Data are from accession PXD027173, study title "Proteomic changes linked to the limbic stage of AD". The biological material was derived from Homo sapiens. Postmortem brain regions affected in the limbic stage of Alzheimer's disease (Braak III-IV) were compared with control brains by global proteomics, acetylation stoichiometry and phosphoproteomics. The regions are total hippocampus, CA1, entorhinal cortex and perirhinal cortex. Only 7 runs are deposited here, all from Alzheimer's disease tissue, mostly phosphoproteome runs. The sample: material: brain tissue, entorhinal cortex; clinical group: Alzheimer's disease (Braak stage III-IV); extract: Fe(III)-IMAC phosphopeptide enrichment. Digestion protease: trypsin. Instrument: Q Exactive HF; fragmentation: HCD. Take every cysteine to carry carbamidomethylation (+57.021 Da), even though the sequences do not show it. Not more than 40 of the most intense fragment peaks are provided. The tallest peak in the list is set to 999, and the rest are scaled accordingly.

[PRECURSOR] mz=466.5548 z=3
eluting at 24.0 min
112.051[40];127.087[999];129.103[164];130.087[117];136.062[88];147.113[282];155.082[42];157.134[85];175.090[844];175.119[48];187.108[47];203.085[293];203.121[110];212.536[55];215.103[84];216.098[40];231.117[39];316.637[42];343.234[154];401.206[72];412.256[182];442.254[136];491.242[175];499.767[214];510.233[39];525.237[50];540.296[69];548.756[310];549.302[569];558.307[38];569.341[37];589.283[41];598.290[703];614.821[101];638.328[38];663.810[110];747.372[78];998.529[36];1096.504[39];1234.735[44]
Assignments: y1 (147.113), y3 (343.234), y4 (510.233), y5 (638.328), y8++ (491.242), y9 (1096.504), y9++ (548.756), y10++ (598.290), y11++ (663.810), b2 (203.085), y1-H2O (129.103), y1-NH3 (130.087), y4-H3PO4 (412.256), y8-H3PO4++ (442.254), y9-H3PO4 (998.529), y9-H3PO4++ (499.767), y10-H3PO4++ (549.302), y10-H2O++ (589.283), y11-H3PO4++ (614.821), a2 (175.090), internal VD-CO (187.108), internal MV-CO (203.121), internal VD (215.103), internal SQ (216.098), internal MV (231.117)
Potential peptides: {"AMVDSQQKS(ph)PVK": "secure, 99%"}
Mods: phosphorylation on S9 | Molecular formula: C55H97N16O22PS | Calculated monoisotopic mass: 1396.6422 Da | Share of listed intensity explained: 73% | Bond coverage: 8 of 11 | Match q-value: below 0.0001 | Source protein: Dystonin (DST, Q03001) | Organism: Homo sapiens | Residues the ladder does not order: S5-Q7, P10-V11